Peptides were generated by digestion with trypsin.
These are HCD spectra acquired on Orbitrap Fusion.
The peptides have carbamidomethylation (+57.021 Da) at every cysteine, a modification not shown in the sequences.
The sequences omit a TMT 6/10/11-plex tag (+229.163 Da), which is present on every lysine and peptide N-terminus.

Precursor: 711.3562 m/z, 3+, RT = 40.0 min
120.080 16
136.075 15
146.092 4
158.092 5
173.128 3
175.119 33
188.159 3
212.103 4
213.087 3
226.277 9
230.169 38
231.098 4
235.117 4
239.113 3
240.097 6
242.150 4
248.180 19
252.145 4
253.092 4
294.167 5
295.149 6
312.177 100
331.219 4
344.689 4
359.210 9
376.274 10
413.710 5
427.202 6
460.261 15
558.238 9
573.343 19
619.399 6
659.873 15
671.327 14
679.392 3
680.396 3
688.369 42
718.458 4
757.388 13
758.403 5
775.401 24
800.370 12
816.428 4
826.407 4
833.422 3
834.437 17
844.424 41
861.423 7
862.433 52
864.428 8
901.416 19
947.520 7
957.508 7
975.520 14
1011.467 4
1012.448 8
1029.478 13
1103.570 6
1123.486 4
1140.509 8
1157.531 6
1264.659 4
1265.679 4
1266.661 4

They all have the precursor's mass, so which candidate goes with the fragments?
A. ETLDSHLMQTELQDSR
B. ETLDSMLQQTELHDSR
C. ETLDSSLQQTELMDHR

Best fit: C

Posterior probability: 99%
Fragment ions: [(158.092, "y1-NH3"), (175.119, "y1"), (213.087, "internal TE-H2O"), (230.169, "tag ion"), (231.098, "internal TE"), (242.150, "internal LQ"), (253.092, "internal DH"), (294.167, "y2-H2O"), (295.149, "y2-NH3"), (312.177, "y2"), (331.219, "a1"), (359.210, "b1"), (427.202, "y3"), (460.261, "b2"), (558.238, "y4"), (573.343, "b3"), (671.327, "y5"), (688.369, "b4"), (757.388, "b5-H2O"), (775.401, "b5"), (800.370, "y6"), (834.437, "a6"), (844.424, "b6-H2O"), (862.433, "b6"), (901.416, "y7"), (947.520, "a7"), (957.508, "b7-H2O"), (975.520, "b7"), (1011.467, "y8-H2O"), (1012.448, "y8-NH3"), (1029.478, "y8"), (1103.570, "b8"), (1140.509, "y9-NH3"), (1157.531, "y9")]